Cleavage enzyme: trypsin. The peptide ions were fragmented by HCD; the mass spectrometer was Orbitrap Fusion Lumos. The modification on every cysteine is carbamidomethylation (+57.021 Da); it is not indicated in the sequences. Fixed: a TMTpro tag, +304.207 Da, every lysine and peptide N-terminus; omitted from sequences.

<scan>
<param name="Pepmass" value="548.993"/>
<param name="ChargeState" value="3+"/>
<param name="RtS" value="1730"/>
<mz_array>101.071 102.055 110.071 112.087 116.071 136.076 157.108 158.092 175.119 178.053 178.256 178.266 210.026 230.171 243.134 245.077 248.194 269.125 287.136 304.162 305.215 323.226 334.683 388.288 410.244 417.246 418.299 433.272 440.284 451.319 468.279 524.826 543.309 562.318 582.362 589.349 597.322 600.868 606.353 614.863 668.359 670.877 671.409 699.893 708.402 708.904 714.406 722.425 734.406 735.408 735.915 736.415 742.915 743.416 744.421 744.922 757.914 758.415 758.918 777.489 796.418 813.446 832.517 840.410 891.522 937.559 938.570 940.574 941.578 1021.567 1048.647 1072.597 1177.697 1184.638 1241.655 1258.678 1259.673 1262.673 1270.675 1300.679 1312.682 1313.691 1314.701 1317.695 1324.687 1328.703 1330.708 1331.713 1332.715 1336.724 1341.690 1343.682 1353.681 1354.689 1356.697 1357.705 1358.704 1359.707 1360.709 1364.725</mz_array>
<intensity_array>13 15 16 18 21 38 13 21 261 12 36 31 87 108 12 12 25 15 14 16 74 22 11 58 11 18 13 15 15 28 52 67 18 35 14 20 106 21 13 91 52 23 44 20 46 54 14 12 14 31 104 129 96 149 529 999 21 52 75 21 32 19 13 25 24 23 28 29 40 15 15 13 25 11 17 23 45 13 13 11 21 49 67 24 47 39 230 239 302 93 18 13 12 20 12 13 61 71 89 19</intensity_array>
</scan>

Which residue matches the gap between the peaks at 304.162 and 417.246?
The gap is 113.084, which matches leucine or isoleucine (L/I), residue mass 113.084.

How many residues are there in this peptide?
Its length is 8 residues.

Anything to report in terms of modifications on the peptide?
No reportable modification.

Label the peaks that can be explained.
y1 (175.12), y2 (304.16), y3 (417.25), y6 (1048.65), y6²⁺ (524.83), y7 (1177.70), y7²⁺ (589.35), b1 (468.28), b2 (597.32), b3 (668.36), b4 (796.42), b5²⁺ (614.86), b6²⁺ (671.41), y1-H2O (157.11), y1-NH3 (158.09), y2-NH3 (287.14), y4-NH3 (832.52), b5-NH3²⁺ (606.35), a1 (440.28), imm(Q) (101.07), imm(E) (102.06), imm(R-NH3) (112.09), imm(Y) (136.08), whole tag (305.22)

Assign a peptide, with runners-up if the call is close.
YEAQKLER, probability 99%